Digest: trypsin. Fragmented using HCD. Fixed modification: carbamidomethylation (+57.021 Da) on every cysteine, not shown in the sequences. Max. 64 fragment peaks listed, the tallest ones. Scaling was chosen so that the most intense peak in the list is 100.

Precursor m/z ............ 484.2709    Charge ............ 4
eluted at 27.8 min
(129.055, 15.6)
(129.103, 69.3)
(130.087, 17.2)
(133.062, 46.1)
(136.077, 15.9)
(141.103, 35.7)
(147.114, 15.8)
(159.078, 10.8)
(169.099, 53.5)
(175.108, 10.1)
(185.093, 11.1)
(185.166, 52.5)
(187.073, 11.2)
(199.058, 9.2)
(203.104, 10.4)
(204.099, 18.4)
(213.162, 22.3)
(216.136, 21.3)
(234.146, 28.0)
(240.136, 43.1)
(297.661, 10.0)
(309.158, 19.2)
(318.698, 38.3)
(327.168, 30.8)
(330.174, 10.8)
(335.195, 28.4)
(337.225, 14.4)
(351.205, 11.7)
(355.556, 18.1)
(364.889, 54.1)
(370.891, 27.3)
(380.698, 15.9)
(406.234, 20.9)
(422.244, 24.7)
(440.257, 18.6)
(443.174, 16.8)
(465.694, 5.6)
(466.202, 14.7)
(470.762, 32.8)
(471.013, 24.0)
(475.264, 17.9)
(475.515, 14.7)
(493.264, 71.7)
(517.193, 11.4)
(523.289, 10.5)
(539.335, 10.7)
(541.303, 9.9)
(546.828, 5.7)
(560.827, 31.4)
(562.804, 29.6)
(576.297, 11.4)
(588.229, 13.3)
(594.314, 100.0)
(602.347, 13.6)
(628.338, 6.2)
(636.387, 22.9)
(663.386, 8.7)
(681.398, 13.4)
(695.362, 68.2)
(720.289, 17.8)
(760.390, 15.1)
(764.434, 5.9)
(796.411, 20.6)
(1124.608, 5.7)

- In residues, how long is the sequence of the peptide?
  Its length is 20 residues.

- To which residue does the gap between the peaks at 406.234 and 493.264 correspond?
  Here the gap is 87.030, a match for serine (S) with its residue mass of 87.032.

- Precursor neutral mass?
  1933.054 Da; that is (m/z − 1.00728) times 4.

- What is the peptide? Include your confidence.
  PAASITSKPATLTTTSATSK (99%)

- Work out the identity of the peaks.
  129.103 y1-18, 130.087 y1-17, 141.103 a2, 147.114 y1, 159.078 internal-AS, 169.099 b2, 175.108 internal-TT-28, 185.093 internal-TT-18, 203.104 internal-TT, 216.136 y2-18, 234.146 y2, 240.136 b3, 297.661 y6^2+, 309.158 b4-18, 327.168 b4, 335.195 y3, 406.234 y4, 422.244 b5-18, 440.257 b5, 493.264 y5, 523.289 b6-18, 541.303 b6, 560.827 b12-18^2+, 576.297 y6-18, 594.314 y6, 628.338 b7, 695.362 y7, 796.411 y8

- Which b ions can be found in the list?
  b2, b3, b4, b5, b6 and b7.

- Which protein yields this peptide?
  BUB3-interacting and GLEBS motif-containing protein ZNF207 (ZNF207, O43670), residues 343 to 362.